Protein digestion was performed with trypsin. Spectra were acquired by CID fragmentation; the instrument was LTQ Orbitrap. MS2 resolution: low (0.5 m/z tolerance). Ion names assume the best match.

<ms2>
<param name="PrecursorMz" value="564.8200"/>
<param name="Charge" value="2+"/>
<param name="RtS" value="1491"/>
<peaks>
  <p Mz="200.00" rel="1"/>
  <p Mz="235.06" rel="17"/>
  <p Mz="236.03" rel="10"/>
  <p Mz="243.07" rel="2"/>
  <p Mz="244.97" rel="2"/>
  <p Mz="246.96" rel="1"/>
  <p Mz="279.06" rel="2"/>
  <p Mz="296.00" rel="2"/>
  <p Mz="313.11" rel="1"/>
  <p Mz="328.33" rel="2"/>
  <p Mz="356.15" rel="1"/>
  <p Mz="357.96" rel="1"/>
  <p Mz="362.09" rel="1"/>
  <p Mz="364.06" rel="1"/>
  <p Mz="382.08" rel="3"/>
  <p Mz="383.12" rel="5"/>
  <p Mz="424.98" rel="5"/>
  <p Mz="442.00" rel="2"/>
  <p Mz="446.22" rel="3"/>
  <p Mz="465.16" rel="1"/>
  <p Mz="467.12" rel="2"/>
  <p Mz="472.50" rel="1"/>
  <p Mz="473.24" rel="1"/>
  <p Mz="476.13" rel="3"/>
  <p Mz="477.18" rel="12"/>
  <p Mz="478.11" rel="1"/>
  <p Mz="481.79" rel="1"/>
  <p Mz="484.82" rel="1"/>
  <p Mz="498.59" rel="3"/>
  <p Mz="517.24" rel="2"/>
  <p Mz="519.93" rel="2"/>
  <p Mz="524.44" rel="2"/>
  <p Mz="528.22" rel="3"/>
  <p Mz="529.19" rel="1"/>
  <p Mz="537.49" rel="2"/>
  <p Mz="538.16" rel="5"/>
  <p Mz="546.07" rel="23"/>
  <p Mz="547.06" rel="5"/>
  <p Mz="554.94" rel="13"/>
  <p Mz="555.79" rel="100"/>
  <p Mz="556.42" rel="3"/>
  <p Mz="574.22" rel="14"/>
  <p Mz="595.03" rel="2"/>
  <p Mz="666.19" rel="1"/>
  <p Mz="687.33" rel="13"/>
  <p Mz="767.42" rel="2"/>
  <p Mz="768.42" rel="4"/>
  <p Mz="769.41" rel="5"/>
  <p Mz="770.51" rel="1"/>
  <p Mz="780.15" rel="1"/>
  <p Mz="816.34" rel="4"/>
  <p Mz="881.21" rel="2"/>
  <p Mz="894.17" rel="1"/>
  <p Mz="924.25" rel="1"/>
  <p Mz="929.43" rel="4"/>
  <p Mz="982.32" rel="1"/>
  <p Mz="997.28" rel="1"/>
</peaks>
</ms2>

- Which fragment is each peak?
  b3-17 296.00
b4-17 424.98
y4 446.22
b5-17 538.16
precursor-18^2 555.79
y6 574.22
y7 687.33
y8 816.34
y9 929.43

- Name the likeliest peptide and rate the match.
  QALELGADIAK
Estimated probability: 0.90
Next best: n/a

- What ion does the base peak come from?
  m/z 555.79 is assigned as precursor-18^2, that is, the whole peptide after loss of water.

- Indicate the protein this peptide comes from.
  Fructose-bisphosphate aldolase class 1 (VNG_0683C, Q9HRI2, Halobacterium salinarum), residues 167 to 177.

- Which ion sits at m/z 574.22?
  m/z 574.22 corresponds to y6, i.e. the last 6 residues (GADIAK), charge 1+.